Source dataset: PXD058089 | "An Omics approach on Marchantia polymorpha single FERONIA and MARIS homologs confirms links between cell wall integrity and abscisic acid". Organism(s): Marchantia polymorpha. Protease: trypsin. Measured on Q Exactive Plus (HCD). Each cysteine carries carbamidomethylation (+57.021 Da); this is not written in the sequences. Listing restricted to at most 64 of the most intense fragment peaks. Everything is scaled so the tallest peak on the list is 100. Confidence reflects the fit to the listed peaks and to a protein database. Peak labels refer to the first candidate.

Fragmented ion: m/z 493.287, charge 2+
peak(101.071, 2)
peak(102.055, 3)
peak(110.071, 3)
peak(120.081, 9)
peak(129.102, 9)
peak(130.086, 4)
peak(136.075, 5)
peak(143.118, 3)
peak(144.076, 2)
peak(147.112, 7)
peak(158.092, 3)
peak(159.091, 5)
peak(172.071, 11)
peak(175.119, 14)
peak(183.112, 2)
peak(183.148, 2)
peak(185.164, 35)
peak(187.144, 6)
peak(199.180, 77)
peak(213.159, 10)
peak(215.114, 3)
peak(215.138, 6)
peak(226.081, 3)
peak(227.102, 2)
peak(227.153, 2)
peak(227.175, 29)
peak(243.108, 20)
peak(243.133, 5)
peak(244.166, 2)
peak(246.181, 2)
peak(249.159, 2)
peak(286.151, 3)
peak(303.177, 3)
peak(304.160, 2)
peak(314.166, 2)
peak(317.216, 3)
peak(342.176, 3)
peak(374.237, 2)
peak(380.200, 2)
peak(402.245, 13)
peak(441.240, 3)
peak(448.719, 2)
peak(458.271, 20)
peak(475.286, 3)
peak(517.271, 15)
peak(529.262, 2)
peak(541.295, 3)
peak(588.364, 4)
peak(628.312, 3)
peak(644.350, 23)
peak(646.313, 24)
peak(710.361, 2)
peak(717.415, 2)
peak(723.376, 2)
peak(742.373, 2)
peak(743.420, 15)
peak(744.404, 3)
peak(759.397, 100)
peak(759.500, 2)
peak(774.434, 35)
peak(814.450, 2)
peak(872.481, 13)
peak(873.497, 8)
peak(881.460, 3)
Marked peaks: y1 +R at 175.119 | y2 +Q at 303.177 | y3 +V at 402.245 | y4 +D at 517.271 | y5 +E at 646.313 | y6 +L at 759.397 | y6++ at 380.200 | y7 +I at 872.481 | b2 +II at 227.175 | y1-NH3 at 158.092 | y2-NH3 at 286.151 | y6-NH3 at 742.373 | a2 at 199.180 | internal LE-CO at 215.138 | internal LE at 243.133 | immonium Q at 101.071 | immonium E at 102.055
Proposed peptide: IILEDVQR
Probability: 0.99
Runners-up: none in contention
Mods: none
Elemental formula: C43H76N12O14
Calculated monoisotopic mass: 984.5604 Da
Apparently also in the isolation window: LVGELTGAVK (2+, m/z 493.80): y1 at 147.112 | b2 at 213.159 | y2 at 246.181 | y3 at 317.216 | y4 at 374.237 | y5 at 475.286 | y7 at 717.415 | y8 at 774.434 | y9 at 873.497